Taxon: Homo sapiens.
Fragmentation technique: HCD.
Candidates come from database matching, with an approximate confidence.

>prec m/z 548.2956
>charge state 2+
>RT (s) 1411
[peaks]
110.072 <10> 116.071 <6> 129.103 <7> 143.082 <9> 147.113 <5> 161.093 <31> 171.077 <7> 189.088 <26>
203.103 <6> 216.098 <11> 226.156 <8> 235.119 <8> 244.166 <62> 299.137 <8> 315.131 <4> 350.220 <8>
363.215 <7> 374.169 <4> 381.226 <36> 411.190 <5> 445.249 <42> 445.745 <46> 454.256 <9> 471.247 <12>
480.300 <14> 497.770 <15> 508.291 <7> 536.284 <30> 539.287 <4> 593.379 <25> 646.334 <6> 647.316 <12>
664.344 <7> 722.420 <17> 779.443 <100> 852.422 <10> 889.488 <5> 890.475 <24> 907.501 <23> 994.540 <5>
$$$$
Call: TSQGELVHPK
Confidence: 0.99
Alternative assignments: none
Molecular formula: C47H78N14O16; Monoisotopic mass: 1094.5720 Da; Intensity explained: 85%; Bonds covered: 9 of 9; Protein: Heterochromatin protein 1-binding protein 3 (HP1BP3, Q5SSJ5); Residues: 5-14; Species: Homo sapiens; Precursor neutral mass: 1094.577 Da; Order taken from the database: none
Ion assignments: 110.07 is imm(H); 129.10 is y1-H2O; 147.11 is y1; 161.09 is a2; 171.08 is b2-H2O; 189.09 is b2; 216.10 is int. SQ; 226.16 is y2-H2O; 235.12 is int. HP; 244.17 is y2; 299.14 is b3-H2O; 315.13 is int. QGE; 350.22 is int. LVH; 363.22 is y3-H2O; 374.17 is b4; 381.23 is y3; 445.25 is y8-H2O++; 445.75 is y8-NH3++; 454.26 is y8++; 480.30 is y4; 497.77 is y9++; 539.29 is precursor-H2O++; 593.38 is y5; 722.42 is y6; 779.44 is y7; 852.42 is b8; 889.49 is y8-H2O; 890.48 is y8-NH3; 907.50 is y8; 994.54 is y9